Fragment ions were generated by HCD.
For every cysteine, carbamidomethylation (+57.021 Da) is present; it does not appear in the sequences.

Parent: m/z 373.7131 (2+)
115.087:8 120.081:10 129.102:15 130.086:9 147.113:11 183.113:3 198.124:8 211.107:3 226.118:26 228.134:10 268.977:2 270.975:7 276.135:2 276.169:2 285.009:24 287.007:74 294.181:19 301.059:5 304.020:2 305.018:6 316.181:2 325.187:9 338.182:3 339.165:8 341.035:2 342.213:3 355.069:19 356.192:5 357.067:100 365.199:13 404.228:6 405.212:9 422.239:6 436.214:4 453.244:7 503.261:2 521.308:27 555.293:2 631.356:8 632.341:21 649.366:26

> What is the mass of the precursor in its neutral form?
745.412 Da, found by subtracting 1.00728 from the m/z and multiplying the difference by 2.

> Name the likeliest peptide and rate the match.
PQVQFK
How sure: near certain, 99%
Close rivals: none in contention

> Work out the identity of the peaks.
y1 147.11 | y2 294.18 | y3 422.24 | y4 521.31 | y5 649.37 | b2 226.12 | b3 325.19 | b4 453.24 | y1-H2O 129.10 | y1-NH3 130.09 | y2-H2O 276.17 | y3-H2O 404.23 | y3-NH3 405.21 | y5-NH3 632.34 | b4-NH3 436.21 | a2 198.12 | prec-NH3++ 365.20 | QVQ internal 356.19 | QVQF internal 503.26 | immonium F 120.08

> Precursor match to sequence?
We calculate m/z 373.7134, so the error is -0.8 ppm.